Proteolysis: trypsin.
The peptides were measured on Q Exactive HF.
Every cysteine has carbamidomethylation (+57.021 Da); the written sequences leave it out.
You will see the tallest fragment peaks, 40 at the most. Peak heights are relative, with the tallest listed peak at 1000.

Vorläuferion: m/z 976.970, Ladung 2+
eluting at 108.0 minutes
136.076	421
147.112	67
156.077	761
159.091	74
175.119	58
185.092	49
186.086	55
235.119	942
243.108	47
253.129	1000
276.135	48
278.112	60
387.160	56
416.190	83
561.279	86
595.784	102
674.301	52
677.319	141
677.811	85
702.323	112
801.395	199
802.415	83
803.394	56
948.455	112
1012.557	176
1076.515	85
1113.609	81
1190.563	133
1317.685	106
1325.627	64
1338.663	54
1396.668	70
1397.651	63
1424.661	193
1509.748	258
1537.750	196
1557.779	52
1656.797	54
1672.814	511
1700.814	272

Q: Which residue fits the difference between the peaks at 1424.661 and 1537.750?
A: The spacing of 113.089 matches leucine or isoleucine (L/I), whose residue mass is 113.084.

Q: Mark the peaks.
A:
ion	m/z
y2+	253.13
y2-H2O+	235.12
y1+	156.08
a14+	1672.81
immonium Y	136.08
b14+	1700.81
a13+	1509.75
b7+	801.40
b13+	1537.75
b12+	1424.66
b11++	677.32
b10+	1190.56
b8+	948.46
b6+	702.32
b10++	595.78
b9+	1076.52
y3+	416.19
a12+	1396.67
int(NY)	278.11
b3+	387.16
int(FQ)	276.14
int(QN)	243.11

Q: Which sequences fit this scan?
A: DRDIAMVFQNYALYPH (0.99)